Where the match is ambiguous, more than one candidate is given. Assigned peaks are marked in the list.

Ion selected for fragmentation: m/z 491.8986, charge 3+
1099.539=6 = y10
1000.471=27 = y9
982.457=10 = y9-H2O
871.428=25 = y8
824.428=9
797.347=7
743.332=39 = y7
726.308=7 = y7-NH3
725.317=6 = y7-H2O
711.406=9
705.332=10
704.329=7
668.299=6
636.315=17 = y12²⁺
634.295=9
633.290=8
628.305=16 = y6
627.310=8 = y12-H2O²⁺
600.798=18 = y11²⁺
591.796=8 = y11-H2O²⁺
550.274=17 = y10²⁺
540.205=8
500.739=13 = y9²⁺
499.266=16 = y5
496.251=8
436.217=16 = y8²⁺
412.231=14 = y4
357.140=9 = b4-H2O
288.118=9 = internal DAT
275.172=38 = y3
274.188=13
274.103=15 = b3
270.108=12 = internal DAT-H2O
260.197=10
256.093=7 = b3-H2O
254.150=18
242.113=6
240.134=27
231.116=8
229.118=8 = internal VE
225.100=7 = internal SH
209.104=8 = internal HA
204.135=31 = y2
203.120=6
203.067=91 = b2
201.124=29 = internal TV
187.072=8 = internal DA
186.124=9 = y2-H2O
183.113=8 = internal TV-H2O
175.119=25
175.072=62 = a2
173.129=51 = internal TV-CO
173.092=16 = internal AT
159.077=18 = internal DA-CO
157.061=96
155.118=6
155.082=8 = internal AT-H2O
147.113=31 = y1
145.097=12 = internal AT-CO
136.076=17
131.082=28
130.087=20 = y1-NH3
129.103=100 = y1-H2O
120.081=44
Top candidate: SDATVEKDESHAGK [almost certain, 99%]
Calculated monoisotopic mass: 1472.6743 Da; Precursor mass error: -0.2 ppm; Backbone bonds with an ion: 12 of 13; Protein: Protein FAM50A (FAM50A, Q14320); Residues: 292-305; Protein's organism: Homo sapiens; Measured neutral mass: 1472.674 Da; Cleavage: one end was not made by the enzyme; Order not shown by the fragments: S1-D2

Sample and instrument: Sample source (organism): Homo sapiens. Sample details: strain: Panc-1; material: pancreatic ductal adenocarcinoma cells; treatment: pull-down with bait Flag-PAI-1; extract: anti-Flag immunoprecipitate. Digestion: trypsin. Fragment spectra were generated by HCD and measured on Q Exactive Plus.